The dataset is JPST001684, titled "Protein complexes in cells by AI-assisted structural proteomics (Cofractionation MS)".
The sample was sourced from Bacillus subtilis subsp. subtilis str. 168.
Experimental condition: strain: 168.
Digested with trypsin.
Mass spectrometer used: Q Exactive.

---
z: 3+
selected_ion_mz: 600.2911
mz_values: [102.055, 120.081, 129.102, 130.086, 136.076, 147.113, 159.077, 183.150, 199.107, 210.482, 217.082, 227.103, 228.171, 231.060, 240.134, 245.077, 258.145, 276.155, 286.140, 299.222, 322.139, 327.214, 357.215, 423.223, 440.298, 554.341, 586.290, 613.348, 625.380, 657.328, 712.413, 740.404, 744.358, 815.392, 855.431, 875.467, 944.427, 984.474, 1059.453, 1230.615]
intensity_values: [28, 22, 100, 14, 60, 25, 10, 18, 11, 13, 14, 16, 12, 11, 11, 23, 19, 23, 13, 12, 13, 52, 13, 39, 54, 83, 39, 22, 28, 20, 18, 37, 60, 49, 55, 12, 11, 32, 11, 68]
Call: RAVLNADDEASAYFEK
ID confidence: very high
Close rivals: none close
Modifications: none; Chemical formula: C78H119N21O28; Explained intensity: 81%; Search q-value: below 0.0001; Protein match: UDP-N-acetylmuramoyl-L-alanyl-D-glutamate--2,6-diaminopimelate ligase (murE, Q03523); Location: 236-251; Observed mass: 1797.851 Da
Interpreted peaks:
102.055 imm(E)
120.081 imm(F)
129.102 y1-H2O+
130.086 y1-NH3+
136.076 imm(Y)
147.113 y1+
159.077 internal AS
217.082 internal DE-CO
231.060 internal DD
245.077 internal DE
258.145 y2-H2O+
276.155 y2+
299.222 a3+
322.139 internal SAY
327.214 b3+
423.223 y3+
440.298 b4+
554.341 b5+
586.290 y4+
625.380 b6+
657.328 y5+
712.413 a7+
740.404 b7+
744.358 y6+
815.392 y7+
855.431 b8+
944.427 y8+
984.474 b9+